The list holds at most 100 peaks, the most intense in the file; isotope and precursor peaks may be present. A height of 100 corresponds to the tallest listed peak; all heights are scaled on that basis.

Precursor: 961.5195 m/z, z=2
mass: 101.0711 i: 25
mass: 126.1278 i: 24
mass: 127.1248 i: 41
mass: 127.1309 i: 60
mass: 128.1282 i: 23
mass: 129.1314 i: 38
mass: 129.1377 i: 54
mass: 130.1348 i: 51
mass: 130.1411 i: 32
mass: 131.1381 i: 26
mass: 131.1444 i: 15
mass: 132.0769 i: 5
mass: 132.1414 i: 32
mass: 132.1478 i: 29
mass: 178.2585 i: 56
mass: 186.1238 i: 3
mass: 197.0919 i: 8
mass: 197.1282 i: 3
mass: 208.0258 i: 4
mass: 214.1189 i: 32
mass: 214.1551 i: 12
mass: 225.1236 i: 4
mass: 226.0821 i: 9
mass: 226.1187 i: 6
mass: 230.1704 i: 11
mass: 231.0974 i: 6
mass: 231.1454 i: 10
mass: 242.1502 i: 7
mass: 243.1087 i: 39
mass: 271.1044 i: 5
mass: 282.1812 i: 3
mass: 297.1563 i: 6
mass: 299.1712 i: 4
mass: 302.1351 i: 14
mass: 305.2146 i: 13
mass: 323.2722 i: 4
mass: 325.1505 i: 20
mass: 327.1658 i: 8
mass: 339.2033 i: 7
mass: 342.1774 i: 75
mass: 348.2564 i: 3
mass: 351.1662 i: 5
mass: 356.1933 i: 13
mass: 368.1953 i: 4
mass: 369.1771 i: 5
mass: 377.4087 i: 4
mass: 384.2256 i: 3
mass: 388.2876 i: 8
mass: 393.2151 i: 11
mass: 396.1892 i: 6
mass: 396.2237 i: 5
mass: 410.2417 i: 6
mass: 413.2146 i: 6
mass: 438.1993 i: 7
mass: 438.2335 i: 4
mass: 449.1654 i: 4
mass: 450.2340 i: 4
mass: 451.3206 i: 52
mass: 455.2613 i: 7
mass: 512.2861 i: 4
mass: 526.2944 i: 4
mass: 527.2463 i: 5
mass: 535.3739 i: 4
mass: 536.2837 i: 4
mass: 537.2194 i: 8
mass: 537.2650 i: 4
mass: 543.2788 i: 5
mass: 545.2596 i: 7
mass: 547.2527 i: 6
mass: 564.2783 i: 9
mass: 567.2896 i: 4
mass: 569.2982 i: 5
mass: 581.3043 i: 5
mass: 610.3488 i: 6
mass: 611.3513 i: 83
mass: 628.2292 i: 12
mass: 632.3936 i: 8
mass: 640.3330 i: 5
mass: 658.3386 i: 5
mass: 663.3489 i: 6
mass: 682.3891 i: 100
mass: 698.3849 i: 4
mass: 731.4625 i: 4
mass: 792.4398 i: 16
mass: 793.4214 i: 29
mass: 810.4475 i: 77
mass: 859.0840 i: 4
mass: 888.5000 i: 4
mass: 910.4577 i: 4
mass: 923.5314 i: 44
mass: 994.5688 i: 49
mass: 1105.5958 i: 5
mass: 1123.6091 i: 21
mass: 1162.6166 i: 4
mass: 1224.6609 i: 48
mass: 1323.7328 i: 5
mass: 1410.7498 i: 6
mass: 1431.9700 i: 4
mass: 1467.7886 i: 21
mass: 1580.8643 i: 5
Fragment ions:
y(1) +K[+304.2071]: 451.3206
y(2) +C[+57.0215]: 611.3513
y(3) +A: 682.3891
y(4) +Q: 810.4475
y(5) +I: 923.5314
y(6) +A: 994.5688
y(7) +E: 1123.6091
y(8) +T: 1224.6609
y(9) +V: 1323.7328
y(10) +S: 1410.7498
y(11) +G: 1467.7886
y(12) +I: 1580.8643
b(2) +VN: 214.1189
b(3) +Q: 342.1774
b(4) +I: 455.2613
b(5) +G: 512.2861
b(7) +SV: 698.3849
y(4)-H2O: 792.4398
y(4)-NH3: 793.4214
y(7)-H2O: 1105.5958
b(2)-NH3: 197.0919
b(3)-NH3: 325.1505
b(4)-NH3: 438.2335
b(6)-H2O: 581.3043
b(9)-H2O: 910.4577
a(2): 186.1238
int. QI-CO: 214.1551
int. TE: 231.0974
int. QI: 242.1502
int. NQ: 243.1087
int. QIG: 299.1712
int. TEA: 302.1351
int. NQI: 356.1933
int. AIQA: 384.2256
int. NQIG: 413.2146
imm. Q: 101.0711
intact tag: 305.2146
reporter ion: 126.1278
reporter ion: 127.1248
reporter ion: 127.1309
reporter ion: 128.1282
reporter ion: 129.1314
reporter ion: 129.1377
reporter ion: 130.1348
reporter ion: 130.1411
reporter ion: 131.1381
reporter ion: 131.1444
reporter ion: 132.1414
reporter ion: 132.1478
Interpretation: VNQIGSVTEAIQAC[+57.0215]K[+304.2071] (prob. 99%)
PTMs: carbamidomethylation on C14 and a TMTpro tag on K15; Explained intensity: 79%; Cleavages seen: 13 of 14; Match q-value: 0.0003; Protein match: Gamma-enolase (Eno2, P17183)

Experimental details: The sample originates from Mus musculus. The sample: material: heart. Peptides were generated by digestion with trypsin. How were the spectra acquired? On Orbitrap Fusion Lumos, using HCD.